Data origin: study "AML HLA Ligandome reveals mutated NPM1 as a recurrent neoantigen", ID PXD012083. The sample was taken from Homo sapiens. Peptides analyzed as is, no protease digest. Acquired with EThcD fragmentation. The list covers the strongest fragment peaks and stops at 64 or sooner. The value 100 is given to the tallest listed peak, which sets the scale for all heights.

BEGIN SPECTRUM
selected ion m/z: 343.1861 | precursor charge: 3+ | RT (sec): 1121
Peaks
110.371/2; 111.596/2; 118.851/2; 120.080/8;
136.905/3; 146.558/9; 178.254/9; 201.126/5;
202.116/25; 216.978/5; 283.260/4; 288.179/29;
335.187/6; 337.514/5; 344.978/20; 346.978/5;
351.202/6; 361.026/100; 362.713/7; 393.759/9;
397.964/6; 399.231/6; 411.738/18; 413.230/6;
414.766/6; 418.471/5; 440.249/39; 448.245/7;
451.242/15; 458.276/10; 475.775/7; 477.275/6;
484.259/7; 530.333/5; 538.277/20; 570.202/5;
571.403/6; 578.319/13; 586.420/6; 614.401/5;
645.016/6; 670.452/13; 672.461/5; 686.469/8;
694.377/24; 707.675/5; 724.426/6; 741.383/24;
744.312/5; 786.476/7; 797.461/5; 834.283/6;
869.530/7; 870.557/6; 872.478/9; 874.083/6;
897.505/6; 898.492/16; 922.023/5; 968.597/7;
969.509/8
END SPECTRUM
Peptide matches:
1. NRYSRKGF, near certain
Mods: none | Formula: C45H70N16O12 | Theoretical neutral mass: 1026.5359 Da | Intensity explained: 36% | Bond coverage: 6 of 7 | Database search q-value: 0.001 | Source protein: Transcription elongation factor SPT5 (SUPT5H, O00267) | Position in protein: 364-371 | Protein's organism: Homo sapiens | Precursor neutral mass: 1026.536 Da
Ions assigned: 120.080: imm F, 288.179: c2, 335.187: z3, 337.514: parent-NH3+++, 351.202: y3, 411.738: c6++, 440.249: c7++, 448.245: y7-H2O++, 451.242: c3, 538.277: c4, 578.319: z5, 694.377: c5, 741.383: z6, 898.492: z7+H